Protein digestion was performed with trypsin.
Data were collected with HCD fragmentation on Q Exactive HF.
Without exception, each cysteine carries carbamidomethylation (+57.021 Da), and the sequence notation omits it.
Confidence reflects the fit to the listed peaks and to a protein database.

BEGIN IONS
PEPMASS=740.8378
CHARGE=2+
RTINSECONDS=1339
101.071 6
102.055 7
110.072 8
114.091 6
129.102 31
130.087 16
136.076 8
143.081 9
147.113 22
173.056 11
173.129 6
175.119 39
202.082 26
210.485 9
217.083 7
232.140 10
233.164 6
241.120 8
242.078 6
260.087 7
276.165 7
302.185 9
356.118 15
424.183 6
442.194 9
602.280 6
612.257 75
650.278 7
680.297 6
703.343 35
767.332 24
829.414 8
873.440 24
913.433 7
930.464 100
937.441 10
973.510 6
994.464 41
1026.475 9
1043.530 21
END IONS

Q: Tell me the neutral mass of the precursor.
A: 1479.661 Da, where the mass equals 2 times (m/z − 1.00728).

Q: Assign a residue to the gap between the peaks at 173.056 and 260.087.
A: Observed difference: 87.031. Matching residue: serine (S). Residue mass: 87.032.

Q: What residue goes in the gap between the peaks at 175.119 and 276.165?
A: The difference is 101.046, which corresponds to threonine (T), residue mass 101.048.

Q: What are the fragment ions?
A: 175.119 (y1) | 276.165 (y2) | 767.332 (y6) | 937.441 (y8) | 994.464 (y9) | 173.056 (b2) | 260.087 (b3) | 873.440 (y8-CH4SO) | 930.464 (y9-CH4SO) | 242.078 (b3-H2O) | 356.118 (b4-H2O) | 102.055 (imm E)

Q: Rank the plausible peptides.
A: GDSNLGGITNM[Oxidation]ETR
Match confidence: 0.99
Next best: none close

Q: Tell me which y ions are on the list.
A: y1, y2, y6, y8 and y9.